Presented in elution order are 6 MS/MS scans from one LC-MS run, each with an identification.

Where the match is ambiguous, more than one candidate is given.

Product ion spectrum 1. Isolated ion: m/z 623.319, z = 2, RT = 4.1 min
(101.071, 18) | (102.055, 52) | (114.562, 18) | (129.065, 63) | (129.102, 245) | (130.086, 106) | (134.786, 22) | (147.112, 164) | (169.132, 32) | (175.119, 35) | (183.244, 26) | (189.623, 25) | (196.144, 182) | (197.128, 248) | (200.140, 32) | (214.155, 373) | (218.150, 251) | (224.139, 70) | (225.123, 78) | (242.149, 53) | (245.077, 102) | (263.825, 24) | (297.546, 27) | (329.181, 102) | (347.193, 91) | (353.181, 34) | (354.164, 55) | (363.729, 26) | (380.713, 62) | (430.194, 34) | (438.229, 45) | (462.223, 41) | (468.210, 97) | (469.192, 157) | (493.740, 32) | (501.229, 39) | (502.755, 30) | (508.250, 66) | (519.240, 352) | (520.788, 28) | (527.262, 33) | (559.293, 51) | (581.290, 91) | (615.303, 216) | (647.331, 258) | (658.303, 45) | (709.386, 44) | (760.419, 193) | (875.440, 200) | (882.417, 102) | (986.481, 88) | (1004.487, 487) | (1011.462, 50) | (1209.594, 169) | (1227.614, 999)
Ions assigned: 147.112 (y1) | 218.150 (y2) | 347.193 (y3) | 462.223 (y4) | 519.240 (y5) | 647.331 (y6) | 760.419 (y7) | 380.713 (y7++) | 875.440 (y8) | 438.229 (y8++) | 1004.487 (y9) | 559.293 (y10++) | 242.149 (b2) | 129.102 (y1-H2O) | 130.086 (y1-NH3) | 200.140 (y2-H2O) | 329.181 (y3-H2O) | 501.229 (y5-H2O) | 986.481 (y9-H2O) | 493.740 (y9-H2O++) | 224.139 (b2-H2O) | 225.123 (b2-NH3) | 353.181 (b3-H2O) | 354.164 (b3-NH3) | 468.210 (b4-H2O) | 469.192 (b4-NH3) | 581.290 (b5-H2O) | 709.386 (b6-H2O) | 882.417 (b8-NH3) | 1011.462 (b9-NH3) | 101.071 (a1) | 214.155 (a2) | 245.077 (int. ED) | 430.194 (int. KGDE) | 102.055 (Imm-E)
Proposed peptide: QIEDLKGDEAK (99%)

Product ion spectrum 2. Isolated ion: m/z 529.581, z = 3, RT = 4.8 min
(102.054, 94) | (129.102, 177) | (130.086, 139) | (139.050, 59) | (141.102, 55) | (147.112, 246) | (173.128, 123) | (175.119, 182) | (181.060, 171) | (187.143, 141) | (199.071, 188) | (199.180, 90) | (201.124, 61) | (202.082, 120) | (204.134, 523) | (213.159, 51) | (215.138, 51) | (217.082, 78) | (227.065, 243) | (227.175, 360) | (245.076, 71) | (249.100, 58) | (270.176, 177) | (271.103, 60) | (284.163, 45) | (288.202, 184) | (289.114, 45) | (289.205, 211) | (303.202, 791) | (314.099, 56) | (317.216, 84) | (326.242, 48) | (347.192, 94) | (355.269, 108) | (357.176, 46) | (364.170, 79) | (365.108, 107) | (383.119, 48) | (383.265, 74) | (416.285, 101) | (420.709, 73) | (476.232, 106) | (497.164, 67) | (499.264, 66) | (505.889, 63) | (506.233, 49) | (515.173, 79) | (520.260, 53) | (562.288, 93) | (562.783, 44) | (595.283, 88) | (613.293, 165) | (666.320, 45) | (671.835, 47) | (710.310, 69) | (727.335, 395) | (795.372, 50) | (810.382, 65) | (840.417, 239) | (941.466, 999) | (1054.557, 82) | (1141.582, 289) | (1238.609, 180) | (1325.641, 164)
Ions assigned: 147.112 (y1) | 347.192 (y3) | 476.232 (y4) | 613.293 (y5) | 727.335 (y6) | 364.170 (y6++) | 840.417 (y7) | 420.709 (y7++) | 941.466 (y8) | 1054.557 (y9) | 1141.582 (y10) | 671.835 (y12++) | 245.076 (b2) | 129.102 (y1-H2O) | 130.086 (y1-NH3) | 595.283 (y5-H2O) | 710.310 (y6-NH3) | 562.288 (y10-H2O++) | 562.783 (y10-NH3++) | 1238.609 (y11-NH3) | 1325.641 (y12-NH3) | 227.065 (b2-H2O) | 314.099 (b3-H2O) | 515.173 (b5-H2O) | 102.054 (a1) | 217.082 (a2) | 173.128 (int. SL-CO) | 187.143 (int. LT-CO) | 201.124 (int. SL) | 202.082 (int. SN) | 215.138 (int. LT) | 271.103 (int. SNS-H2O) | 289.114 (int. SNS)
Proposed peptide: EDSNSLTLNHEAEK (99%)

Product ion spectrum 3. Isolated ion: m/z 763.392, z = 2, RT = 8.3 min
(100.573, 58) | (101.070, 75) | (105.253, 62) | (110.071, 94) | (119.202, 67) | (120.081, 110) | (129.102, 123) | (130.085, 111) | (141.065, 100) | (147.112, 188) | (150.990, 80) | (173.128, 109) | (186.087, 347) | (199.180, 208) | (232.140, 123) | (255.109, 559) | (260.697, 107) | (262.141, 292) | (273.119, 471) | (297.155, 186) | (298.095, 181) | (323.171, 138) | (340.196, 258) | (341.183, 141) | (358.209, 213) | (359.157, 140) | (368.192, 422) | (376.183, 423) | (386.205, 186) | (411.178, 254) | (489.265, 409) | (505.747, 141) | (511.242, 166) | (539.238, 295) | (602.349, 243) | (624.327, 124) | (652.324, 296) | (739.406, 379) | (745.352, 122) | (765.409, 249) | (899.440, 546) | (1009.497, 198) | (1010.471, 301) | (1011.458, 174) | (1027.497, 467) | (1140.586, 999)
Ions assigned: 147.112 (y1) | 262.141 (y2) | 376.183 (y3) | 489.265 (y4) | 602.349 (y5) | 739.406 (y6) | 899.440 (y7) | 1027.497 (y8) | 1140.586 (y9) | 186.087 (b3) | 273.119 (b4) | 386.205 (b5) | 129.102 (y1-H2O) | 130.085 (y1-NH3) | 359.157 (y3-NH3) | 1009.497 (y8-H2O) | 1010.471 (y8-NH3) | 255.109 (b4-H2O) | 368.192 (b5-H2O) | 358.209 (a5) | 298.095 (int. C[Carbamidomethyl]H) | 411.178 (int. C[Carbamidomethyl]HI) | 539.238 (int. IQC[Carbamidomethyl]H) | 101.070 (Imm-Q) | 110.071 (Imm-H)
Proposed peptide: GGASIIQC[Carbamidomethyl]HILNDK (99%)

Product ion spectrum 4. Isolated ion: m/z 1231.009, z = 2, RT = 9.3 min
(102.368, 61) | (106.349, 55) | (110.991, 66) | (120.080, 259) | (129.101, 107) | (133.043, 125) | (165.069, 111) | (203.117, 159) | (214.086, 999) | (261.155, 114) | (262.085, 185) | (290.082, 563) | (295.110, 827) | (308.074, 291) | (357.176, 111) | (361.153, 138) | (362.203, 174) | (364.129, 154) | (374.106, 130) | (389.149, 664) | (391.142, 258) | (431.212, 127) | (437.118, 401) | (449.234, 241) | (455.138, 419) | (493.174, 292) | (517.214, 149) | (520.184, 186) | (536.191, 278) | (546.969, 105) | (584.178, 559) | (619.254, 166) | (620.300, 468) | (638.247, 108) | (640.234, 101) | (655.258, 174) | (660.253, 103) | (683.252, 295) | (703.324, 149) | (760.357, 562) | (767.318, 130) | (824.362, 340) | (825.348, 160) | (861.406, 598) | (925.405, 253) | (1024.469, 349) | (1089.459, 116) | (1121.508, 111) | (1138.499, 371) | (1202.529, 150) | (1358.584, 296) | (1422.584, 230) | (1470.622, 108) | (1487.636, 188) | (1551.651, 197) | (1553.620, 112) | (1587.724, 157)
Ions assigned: 261.155 (y2) | 362.203 (y3) | 449.234 (y4) | 620.300 (y6) | 824.362 (y8) | 925.405 (y9) | 1422.584 (y13) | 1551.651 (y14) | 295.110 (b2) | 455.138 (b3) | 584.178 (b4) | 683.252 (b5) | 129.101 (y1-H2O) | 760.357 (y8-CH4SO) | 861.406 (y9-CH4SO) | 1024.469 (y10-CH4SO) | 1487.636 (y14-CH4SO) | 767.318 (y14-H2O++) | 391.142 (b3-CH4SO) | 520.184 (b4-CH4SO) | 619.254 (b5-CH4SO) | 655.258 (a5) | 262.085 (int. GM[Oxidation]G) | 357.176 (int. EVQ) | 389.149 (int. C[Carbamidomethyl]EV) | 437.118 (int. M[Oxidation]C[Carbamidomethyl]E) | 120.080 (Imm-F) | 133.043 (Imm-C(cam))
Proposed peptide: FM[Oxidation]C[Carbamidomethyl]EVQVEGYNYTGM[Oxidation]GNSTNK (99%)

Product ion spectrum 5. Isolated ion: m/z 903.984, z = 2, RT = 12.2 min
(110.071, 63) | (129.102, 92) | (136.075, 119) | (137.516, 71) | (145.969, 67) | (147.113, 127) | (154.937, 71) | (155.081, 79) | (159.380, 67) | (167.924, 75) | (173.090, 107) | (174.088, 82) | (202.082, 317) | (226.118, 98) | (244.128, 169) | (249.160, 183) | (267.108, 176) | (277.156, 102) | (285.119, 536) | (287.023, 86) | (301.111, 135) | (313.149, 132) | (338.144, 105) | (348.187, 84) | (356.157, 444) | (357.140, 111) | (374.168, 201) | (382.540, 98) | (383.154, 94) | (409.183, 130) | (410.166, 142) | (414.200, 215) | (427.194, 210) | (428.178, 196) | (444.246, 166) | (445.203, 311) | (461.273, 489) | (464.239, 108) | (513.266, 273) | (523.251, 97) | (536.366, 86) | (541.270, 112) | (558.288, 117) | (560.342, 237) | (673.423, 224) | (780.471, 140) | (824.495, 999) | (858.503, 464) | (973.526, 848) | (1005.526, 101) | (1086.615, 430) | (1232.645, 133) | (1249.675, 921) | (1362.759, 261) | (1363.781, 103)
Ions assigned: 147.113 (y1) | 461.273 (y4) | 560.342 (y5) | 673.423 (y6) | 858.503 (y8) | 973.526 (y9) | 1086.615 (y10) | 1249.675 (y11) | 1362.759 (y12) | 202.082 (b2) | 374.168 (b4) | 445.203 (b5) | 558.288 (b6) | 129.102 (y1-H2O) | 444.246 (y4-NH3) | 1232.645 (y11-NH3) | 285.119 (b3-H2O) | 356.157 (b4-H2O) | 357.140 (b4-NH3) | 427.194 (b5-H2O) | 428.178 (b5-NH3) | 174.088 (a2) | 155.081 (int. TA-H2O) | 173.090 (int. TA) | 226.118 (int. TAA-H2O) | 244.128 (int. TAA) | 249.160 (int. LY-CO) | 277.156 (int. LY) | 301.111 (int. DGQ) | 414.200 (int. IDGQ) | 136.075 (Imm-Y)
Proposed peptide: NSTAALYIDGQLVNTVK (99%)

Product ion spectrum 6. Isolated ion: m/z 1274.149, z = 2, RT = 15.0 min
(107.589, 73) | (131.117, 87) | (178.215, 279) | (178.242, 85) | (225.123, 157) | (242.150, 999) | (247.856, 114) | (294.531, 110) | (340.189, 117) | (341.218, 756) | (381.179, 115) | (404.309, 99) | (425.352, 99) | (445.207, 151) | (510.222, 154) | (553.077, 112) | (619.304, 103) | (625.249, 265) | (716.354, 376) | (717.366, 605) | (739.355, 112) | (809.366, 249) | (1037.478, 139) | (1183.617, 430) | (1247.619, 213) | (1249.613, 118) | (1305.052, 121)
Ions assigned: 381.179 (y3) | 510.222 (y4) | 625.249 (y5) | 809.366 (y7) | 1037.478 (y9) | 1247.619 (y11) | 242.150 (b2) | 341.218 (b3) | 1183.617 (y11-CH4SO) | 225.123 (b2-NH3) | 340.189 (int. PIE)
Proposed peptide: IQVISQSSTELNPIEVAIDEM[Oxidation]SK (90%)

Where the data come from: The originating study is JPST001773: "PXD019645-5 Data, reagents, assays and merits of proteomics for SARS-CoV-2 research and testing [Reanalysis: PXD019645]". The sample was digested using trypsin. For these measurements the instrument was Orbitrap Fusion Lumos.